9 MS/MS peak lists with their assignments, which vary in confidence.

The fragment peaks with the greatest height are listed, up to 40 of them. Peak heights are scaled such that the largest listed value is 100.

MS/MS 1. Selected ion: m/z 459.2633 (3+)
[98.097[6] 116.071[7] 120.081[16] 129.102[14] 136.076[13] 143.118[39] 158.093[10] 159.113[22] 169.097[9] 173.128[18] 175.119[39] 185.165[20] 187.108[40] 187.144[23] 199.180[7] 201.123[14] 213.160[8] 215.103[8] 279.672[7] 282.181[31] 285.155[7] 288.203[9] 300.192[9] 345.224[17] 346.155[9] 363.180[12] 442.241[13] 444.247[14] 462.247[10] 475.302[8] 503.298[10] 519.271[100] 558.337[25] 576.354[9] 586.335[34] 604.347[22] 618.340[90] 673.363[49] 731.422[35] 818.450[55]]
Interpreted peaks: y1 (175.119); y2 (288.203); y3 (345.224); y5 (558.337); y5 2+ (279.672); y6 (673.363); b5 (503.298); b6 (604.347); y1-NH3 (158.093); y4-NH3 (442.241); b3-NH3 (282.181); b6-H2O (586.335); a5 (475.302); a6 (576.354); internal-NGI (285.155); imm F (120.081)
Sequence: VK[Methyl]GGFTVDVNGIR
Assignment confidence: 80%
Competing matches: none

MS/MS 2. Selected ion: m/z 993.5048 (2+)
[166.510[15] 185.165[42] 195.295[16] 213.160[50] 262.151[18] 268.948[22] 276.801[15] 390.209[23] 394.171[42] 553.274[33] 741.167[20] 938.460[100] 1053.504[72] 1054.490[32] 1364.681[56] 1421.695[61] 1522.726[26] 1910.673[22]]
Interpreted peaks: y2 (262.151); y3 (390.209); y4 (553.274); y8 (938.460); y9 (1053.504); y12 (1364.681); y13 (1421.695); y14 (1522.726); b2 (213.160); a2 (185.165)
Sequence: VLYSTGPTIN[Deamidated]GTNLYQSR as its M+1 isotope
Assignment confidence: 85%
Competing matches: none
Order taken from the database: V1-L2, Y3-S4, P7-I9, G11-L14, S17-R18

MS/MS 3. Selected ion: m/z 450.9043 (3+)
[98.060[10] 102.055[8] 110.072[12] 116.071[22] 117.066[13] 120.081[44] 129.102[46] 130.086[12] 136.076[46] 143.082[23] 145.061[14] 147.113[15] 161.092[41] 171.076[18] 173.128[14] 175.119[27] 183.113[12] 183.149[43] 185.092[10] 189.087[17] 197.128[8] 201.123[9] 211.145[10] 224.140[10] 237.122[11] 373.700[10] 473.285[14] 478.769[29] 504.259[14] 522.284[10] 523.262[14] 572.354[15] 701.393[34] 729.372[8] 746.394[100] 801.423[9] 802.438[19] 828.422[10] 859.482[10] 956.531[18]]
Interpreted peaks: no ion series assigned
Sequence: no confident match

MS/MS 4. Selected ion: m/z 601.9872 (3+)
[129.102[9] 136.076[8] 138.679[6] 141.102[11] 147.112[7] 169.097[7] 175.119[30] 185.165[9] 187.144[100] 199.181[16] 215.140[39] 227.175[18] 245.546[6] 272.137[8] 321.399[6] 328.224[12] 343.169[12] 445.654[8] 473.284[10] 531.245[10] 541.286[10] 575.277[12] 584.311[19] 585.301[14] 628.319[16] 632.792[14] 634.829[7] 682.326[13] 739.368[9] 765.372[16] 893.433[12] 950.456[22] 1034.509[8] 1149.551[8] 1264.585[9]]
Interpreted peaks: y1 (175.119); y6 (628.319); y7 (765.372); y8 (893.433); y9 (950.456); y11 (1149.551); y11 2+ (575.277); y12 (1264.585); y12 2+ (632.792); y13 2+ (682.326); b2 (215.140); b3 (328.224); y10-NH3 2+ (531.245); a2 (187.144); internal-II-CO (199.181); internal-II (227.175)
Sequence: TIILVDAQGQHAGTH[Oxidation]AR
Assignment confidence: 40%
Competing matches: TIILVDAQGQH[Oxidation]AGTHAR 15%

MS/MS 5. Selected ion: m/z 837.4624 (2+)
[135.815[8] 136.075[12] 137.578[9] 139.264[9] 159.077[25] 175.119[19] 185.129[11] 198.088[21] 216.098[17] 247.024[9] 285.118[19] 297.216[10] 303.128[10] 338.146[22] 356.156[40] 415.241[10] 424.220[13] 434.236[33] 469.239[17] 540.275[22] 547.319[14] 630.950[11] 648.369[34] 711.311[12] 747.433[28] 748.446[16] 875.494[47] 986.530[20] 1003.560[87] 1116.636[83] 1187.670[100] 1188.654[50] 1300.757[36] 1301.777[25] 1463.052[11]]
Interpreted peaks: y1 (175.119); y4 (434.236); y5 (547.319); y6 (648.369); y7 (747.433); y8 (875.494); y9 (1003.560); y10 (1116.636); y9-NH3 (986.530); internal-SA (159.077); internal-AL (185.129)
Sequence: AAGGALNLQQVTISATR as its M+3 isotope
Assignment confidence: 50%
Competing matches: AAGGALN[Deamidated]LQQVTISATR as its M+2 isotope 40%

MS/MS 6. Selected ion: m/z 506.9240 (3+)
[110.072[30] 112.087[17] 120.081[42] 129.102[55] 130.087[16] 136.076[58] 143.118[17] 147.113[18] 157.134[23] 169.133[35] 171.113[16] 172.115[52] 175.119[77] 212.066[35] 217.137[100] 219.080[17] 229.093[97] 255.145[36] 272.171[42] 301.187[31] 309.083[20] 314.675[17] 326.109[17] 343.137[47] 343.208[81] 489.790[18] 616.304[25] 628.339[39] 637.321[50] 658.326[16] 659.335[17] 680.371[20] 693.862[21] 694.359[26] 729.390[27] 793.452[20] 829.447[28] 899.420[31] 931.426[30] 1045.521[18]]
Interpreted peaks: y1 (175.119); y2 (272.171); y3 (343.208); y6 (616.304); y9 (899.420); y12 2+ (637.321); y13 2+ (693.862); y2-NH3 (255.145); a2 (217.137); imm R-NH3 (112.087); imm F (120.081); y13 2+ isotope (694.359)
Sequence: MLAFRPADSADAPR as its M+1 isotope
Assignment confidence: 99%
Competing matches: none
Order taken from the database: A3-R5, P6-D8, S9-D11

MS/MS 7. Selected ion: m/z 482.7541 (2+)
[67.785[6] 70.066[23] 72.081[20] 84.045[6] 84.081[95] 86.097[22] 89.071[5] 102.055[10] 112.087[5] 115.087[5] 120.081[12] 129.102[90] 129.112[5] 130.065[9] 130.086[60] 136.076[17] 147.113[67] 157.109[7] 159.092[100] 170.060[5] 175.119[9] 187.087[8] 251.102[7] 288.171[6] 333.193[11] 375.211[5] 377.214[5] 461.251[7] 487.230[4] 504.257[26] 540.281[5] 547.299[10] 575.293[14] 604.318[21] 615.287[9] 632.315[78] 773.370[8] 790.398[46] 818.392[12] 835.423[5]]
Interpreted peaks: no ion series assigned
Sequence: unidentified

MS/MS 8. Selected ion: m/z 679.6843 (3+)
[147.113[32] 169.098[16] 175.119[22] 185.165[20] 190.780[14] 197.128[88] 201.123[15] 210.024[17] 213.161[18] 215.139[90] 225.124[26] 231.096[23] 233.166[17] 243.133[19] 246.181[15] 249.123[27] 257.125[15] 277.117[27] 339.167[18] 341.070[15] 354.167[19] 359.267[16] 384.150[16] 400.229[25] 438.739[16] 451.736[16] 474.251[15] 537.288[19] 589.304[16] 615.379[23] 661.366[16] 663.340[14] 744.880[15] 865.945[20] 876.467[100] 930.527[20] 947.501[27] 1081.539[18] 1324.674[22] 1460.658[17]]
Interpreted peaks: y1 (147.113); y2 (246.181); y3 (359.267); y6 (615.379); b2 (243.133); b2-H2O (225.124); b3-H2O (354.167); a2 (215.139); internal-GAQ (257.125); internal-KDR (400.229)
Sequence: EIELKDRFEN[Deamidated]M[Oxidation]GAQLVK
Assignment confidence: 25%
Competing matches: EIELKDRFENM[Oxidation]GAQLVK as its M+1 isotope 25%

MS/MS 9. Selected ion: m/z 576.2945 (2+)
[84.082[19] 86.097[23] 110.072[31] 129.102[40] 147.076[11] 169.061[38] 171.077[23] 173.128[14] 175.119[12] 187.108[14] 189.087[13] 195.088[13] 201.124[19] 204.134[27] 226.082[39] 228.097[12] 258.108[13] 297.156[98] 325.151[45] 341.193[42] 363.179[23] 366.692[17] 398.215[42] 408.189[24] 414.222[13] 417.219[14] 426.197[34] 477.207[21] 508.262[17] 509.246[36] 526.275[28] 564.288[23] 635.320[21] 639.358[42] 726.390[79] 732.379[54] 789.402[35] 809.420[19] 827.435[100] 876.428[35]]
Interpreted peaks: y2 (204.134); y3 (341.193); y4 (398.215); y5 (526.275); y6 (639.358); y7 (726.390); y8 (827.435); y8 2+ (414.222); b2 (169.061); b3 (226.082); b4 (325.151); b5 (426.197); y1-H2O (129.102); y2-NH3 (187.108); y5-NH3 (509.246); y8-H2O (809.420); b5-H2O (408.189); a4 (297.156); internal-TS-H2O (171.077); internal-VT-CO (173.128); internal-TS (189.087); internal-GH (195.088); internal-VT (201.124); imm K-NH3 (84.082); imm L/I (86.097); imm H (110.072)
Sequence: AN[Ammonia-loss]GVTSLQGHGK
Assignment confidence: 55%
Competing matches: AN[Ammonia-loss]GVTSIQGHGK 15%

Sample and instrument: Peptides were generated by digestion with trypsin. Measured on Q Exactive (HCD).